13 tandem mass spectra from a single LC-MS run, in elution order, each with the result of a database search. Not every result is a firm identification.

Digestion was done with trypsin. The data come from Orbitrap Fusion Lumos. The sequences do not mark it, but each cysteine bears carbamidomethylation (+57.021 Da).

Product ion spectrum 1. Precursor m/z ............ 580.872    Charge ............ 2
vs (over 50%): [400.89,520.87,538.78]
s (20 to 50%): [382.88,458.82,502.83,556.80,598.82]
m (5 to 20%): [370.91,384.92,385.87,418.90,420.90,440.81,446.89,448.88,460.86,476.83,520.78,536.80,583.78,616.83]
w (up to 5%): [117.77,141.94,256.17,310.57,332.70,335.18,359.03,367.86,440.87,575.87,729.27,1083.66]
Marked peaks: none made
Possible identities: no peptide assigned

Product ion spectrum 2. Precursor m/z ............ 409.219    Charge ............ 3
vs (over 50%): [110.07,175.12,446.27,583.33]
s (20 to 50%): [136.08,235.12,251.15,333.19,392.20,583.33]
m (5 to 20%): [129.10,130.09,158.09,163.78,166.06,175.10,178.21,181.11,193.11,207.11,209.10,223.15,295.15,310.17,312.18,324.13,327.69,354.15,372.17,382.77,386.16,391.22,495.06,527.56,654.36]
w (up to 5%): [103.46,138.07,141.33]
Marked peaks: none made
Possible identities: not identified

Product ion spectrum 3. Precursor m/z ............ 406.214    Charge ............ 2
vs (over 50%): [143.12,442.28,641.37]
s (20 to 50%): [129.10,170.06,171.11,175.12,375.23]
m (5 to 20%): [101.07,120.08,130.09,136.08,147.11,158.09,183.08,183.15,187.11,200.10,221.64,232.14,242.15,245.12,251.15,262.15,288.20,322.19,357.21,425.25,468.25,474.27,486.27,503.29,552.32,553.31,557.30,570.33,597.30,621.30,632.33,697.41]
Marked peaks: none made
Possible identities: unknown

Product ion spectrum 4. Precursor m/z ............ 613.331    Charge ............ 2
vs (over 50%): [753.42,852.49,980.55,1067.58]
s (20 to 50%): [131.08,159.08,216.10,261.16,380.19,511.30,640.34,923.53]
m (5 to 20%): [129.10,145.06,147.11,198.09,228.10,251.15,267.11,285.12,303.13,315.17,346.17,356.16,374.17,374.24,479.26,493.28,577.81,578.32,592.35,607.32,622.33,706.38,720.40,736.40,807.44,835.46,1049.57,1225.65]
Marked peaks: none made
Possible identities: unidentified

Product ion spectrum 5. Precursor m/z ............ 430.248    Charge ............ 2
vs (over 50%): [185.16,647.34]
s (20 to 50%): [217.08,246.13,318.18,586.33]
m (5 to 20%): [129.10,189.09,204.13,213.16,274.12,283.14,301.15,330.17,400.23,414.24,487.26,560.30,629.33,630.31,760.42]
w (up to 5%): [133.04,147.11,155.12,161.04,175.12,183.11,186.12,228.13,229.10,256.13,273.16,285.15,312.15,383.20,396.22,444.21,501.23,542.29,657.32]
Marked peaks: {"147.11": "y1", "204.13": "y2", "318.18": "y3", "560.30": "y5", "647.34": "y6", "760.42": "y7", "213.16": "b2", "129.10": "y1-H2O", "186.12": "y2-H2O", "301.15": "y3-NH3", "414.24": "y4-NH3", "542.29": "y5-H2O", "629.33": "y6-H2O", "630.31": "y6-NH3", "185.16": "a2", "189.09": "int. SE-CO", "217.08": "int. SE", "228.13": "int. LN", "285.15": "int. LNG", "312.15": "int. ISE-H2O", "330.17": "int. ISE", "444.21": "int. SELN"}
Possible identities:
1. VISELNGK: 0.95
Modified residues: none; Calculated mass: 858.4811 Da; Share of listed intensity explained: 74%; Cleavages seen: 6 of 7; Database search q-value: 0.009

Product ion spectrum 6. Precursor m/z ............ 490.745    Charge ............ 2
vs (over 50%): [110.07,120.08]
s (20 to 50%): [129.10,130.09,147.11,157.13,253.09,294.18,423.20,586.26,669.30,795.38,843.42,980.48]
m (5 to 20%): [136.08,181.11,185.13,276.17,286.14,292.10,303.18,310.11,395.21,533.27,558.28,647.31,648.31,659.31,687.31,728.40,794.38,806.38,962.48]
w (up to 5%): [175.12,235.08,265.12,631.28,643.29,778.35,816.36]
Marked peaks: {"147.11": "y1", "294.18": "y2", "795.38": "y6", "687.31": "b6", "129.10": "y1-H2O", "130.09": "y1-NH3", "276.17": "y2-H2O", "778.35": "y6-NH3", "669.30": "b6-H2O", "816.36": "b7-H2O", "980.48": "precursor", "120.08": "imm F"}
Possible identities:
1. KGWEEGFK: 0.55
2. something unlisted: 0.45

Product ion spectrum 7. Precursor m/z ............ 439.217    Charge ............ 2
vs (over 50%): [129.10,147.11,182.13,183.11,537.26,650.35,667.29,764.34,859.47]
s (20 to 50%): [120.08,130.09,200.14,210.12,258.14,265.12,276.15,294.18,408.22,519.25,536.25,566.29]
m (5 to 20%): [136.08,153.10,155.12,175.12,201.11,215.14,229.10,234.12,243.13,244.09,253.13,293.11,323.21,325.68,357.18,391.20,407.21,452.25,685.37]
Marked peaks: none made
Possible identities: not identified

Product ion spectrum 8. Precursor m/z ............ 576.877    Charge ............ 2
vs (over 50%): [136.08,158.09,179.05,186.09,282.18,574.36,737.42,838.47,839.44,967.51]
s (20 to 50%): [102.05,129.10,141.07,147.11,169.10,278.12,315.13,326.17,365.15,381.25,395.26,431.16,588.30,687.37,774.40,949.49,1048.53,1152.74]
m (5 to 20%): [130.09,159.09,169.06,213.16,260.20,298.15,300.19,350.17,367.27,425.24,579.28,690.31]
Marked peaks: none made
Possible identities: unidentified

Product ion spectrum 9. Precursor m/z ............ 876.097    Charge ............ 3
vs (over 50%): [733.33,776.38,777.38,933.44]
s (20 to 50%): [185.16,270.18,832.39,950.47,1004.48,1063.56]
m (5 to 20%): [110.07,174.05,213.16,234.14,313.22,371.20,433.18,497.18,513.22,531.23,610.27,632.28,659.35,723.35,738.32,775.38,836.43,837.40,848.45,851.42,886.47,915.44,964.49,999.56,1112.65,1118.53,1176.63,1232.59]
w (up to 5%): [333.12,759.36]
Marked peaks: none made
Possible identities: unidentified

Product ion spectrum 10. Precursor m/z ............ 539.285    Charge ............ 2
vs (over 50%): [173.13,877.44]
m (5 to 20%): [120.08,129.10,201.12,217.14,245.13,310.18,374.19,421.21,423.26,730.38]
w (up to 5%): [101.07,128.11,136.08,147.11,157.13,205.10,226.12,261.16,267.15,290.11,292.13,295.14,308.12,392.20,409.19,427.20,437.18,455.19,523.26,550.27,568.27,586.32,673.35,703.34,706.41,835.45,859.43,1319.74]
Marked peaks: none made
Possible identities: no peptide assigned

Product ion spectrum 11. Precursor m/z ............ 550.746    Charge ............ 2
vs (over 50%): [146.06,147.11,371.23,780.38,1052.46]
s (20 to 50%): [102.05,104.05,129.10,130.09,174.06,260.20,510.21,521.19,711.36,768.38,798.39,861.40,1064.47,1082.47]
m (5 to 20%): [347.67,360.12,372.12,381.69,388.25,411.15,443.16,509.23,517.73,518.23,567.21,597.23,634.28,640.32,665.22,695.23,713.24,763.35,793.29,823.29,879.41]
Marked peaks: none made
Possible identities: unknown

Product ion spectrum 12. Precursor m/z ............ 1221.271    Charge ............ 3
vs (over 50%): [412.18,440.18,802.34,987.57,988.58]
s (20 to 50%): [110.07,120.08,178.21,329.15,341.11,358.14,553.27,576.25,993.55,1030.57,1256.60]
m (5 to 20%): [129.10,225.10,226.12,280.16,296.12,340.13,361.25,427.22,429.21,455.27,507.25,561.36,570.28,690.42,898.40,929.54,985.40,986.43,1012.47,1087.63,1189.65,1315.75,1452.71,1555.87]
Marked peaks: none made
Possible identities: no peptide assigned

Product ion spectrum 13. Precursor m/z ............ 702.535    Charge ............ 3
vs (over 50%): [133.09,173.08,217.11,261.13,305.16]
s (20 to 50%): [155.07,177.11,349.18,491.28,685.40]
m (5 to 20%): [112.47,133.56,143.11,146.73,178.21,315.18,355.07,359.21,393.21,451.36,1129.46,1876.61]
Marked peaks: none made
Possible identities: not identified